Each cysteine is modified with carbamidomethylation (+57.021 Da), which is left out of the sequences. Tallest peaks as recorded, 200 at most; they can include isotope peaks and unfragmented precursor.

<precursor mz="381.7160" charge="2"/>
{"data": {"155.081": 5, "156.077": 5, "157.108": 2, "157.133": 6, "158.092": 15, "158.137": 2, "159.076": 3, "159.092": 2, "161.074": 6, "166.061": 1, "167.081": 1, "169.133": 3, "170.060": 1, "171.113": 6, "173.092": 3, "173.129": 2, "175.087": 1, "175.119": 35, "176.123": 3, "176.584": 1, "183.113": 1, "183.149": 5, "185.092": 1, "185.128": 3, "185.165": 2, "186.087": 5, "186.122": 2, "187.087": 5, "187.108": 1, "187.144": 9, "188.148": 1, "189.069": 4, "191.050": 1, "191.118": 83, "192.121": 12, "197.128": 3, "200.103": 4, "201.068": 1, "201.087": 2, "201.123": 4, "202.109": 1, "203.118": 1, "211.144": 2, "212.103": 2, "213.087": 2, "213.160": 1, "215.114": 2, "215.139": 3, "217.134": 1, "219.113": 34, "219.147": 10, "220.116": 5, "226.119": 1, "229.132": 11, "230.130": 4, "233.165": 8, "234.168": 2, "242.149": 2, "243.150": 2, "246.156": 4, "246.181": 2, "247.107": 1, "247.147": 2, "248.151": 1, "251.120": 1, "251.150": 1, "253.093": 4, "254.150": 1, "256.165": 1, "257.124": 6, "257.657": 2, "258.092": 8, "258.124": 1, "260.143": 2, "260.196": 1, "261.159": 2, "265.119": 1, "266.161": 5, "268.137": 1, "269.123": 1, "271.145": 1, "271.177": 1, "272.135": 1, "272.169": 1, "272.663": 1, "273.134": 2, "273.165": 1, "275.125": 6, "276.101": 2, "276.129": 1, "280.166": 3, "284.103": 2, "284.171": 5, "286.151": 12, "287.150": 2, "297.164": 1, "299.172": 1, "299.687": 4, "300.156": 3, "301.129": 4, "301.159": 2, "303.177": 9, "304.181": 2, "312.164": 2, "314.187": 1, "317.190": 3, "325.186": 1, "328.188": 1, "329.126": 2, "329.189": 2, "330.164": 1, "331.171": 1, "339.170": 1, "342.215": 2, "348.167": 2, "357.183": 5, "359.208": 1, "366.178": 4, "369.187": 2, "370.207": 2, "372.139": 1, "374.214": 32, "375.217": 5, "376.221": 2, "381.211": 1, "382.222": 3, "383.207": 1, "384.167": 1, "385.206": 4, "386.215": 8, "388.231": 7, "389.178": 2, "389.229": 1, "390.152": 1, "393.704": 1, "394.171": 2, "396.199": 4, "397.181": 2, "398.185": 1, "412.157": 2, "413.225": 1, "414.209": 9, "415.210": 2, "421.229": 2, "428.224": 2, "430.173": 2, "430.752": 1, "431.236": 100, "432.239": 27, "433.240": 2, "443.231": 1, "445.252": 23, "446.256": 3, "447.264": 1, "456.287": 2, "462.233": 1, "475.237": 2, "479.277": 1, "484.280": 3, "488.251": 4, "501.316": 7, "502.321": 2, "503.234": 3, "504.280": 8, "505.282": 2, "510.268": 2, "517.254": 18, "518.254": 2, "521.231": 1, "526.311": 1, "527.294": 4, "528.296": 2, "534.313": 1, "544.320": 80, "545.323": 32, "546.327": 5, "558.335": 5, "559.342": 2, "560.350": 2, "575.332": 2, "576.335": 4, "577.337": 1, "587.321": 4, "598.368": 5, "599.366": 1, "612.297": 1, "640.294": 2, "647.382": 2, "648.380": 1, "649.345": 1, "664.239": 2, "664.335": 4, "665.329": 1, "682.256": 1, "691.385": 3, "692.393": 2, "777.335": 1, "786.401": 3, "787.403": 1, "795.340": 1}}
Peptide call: AFLGAGAR (very strong)
Formula: C34H55N11O9
Bonds covered: 7 of 7
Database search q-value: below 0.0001
Taxon: Ruegeria pomeroyi
Observed mass: 761.417 Da
Order not shown by the fragments: none
Explained peaks:
157.108: y1-H2O
158.092: y1-NH3
171.113: int(LG)
175.119: y1
176.123: y1 iso1
186.087: int(GAG)
191.118: a2
192.121: a2 iso1
200.103: int(AGA)
219.113: b2
220.116: b2 iso1
229.132: y2-NH3
233.165: int(FL-CO)
234.168: int(FL-CO) iso1
242.149: int(LGA)
246.156: y2
257.124: int(GAGA)
261.159: int(FL)
272.663: y6(2+)
286.151: y3-NH3
299.172: int(LGAG)
303.177: y3
304.181: y3 iso1
314.187: b3-H2O
374.214: y4
375.217: y4 iso1
376.221: y4 iso2
414.209: y5-NH3
415.210: y5-NH3 iso1
431.236: y5
432.239: y5 iso1
433.240: y5 iso2
527.294: y6-NH3
528.296: y6-NH3 iso1
544.320: y6
545.323: y6 iso1
546.327: y6 iso2
691.385: y7
692.393: y7 iso1
Probable second peptide in the scan: MKEVVIAGAAR, 3+, precursor 382.22. Ions: b2 260.143, y5 445.252, b4 488.251, y6 558.335, b5 587.321

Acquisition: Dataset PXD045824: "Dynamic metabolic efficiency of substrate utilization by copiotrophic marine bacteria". Organisms in this study: Alteromonas macleodii and Ruegeria pomeroyi DSS-3. The sample: strain: DSS-3; material: cells; medium: glucose + acetate. Digestion protease: trypsin. Measured on Orbitrap Fusion.